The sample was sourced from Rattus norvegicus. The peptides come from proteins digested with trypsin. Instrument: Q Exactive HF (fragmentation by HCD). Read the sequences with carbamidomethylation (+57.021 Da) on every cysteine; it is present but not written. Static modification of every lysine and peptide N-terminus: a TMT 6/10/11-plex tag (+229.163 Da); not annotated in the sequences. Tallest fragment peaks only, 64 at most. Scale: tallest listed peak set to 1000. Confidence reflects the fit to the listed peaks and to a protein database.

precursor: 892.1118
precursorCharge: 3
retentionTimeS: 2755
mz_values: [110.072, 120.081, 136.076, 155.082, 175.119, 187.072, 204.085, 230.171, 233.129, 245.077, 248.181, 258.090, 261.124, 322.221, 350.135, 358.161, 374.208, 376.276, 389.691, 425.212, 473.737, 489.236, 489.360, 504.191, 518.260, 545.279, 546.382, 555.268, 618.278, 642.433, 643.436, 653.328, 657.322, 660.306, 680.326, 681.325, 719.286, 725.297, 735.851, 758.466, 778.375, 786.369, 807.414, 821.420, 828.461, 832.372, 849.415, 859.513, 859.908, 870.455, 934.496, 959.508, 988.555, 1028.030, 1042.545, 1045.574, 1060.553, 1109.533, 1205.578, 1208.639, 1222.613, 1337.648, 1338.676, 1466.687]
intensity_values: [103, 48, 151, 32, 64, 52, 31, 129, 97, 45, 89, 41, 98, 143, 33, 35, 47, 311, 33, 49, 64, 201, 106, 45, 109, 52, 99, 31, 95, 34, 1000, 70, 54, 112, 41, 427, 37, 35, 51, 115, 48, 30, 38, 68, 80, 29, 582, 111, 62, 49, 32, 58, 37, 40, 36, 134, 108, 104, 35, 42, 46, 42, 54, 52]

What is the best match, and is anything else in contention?
GCAYPAPYLDEYGETDPGLK (confidence 99%)

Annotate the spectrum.
643.436 → y4
849.415 → b6
681.325 → b4
376.276 → y1
489.236 → PYLD internal
136.076 → Imm-Y
322.221 → y4²⁺
1045.574 → y8
230.171 → whole tag
758.466 → y5
859.513 → y6
518.260 → b3
489.360 → y2
1109.533 → b8
546.382 → y3
261.124 → YP internal
233.129 → YP-CO internal
618.278 → PYLDE internal
653.328 → a4
821.420 → a6
657.322 → PAPYLD internal
187.072 → GE internal
1466.687 → b11
778.375 → b5
374.208 → PYL internal
1222.613 → b9
245.077 → DE internal
1208.639 → y9
1337.648 → b10
988.555 → y7
358.161 → LDE internal
350.135 → EYG internal
155.082 → PG internal

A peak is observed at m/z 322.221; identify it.
You are looking at y4²⁺ at m/z 322.221, which corresponds to the last 4 residues (PGLK), charge 2+.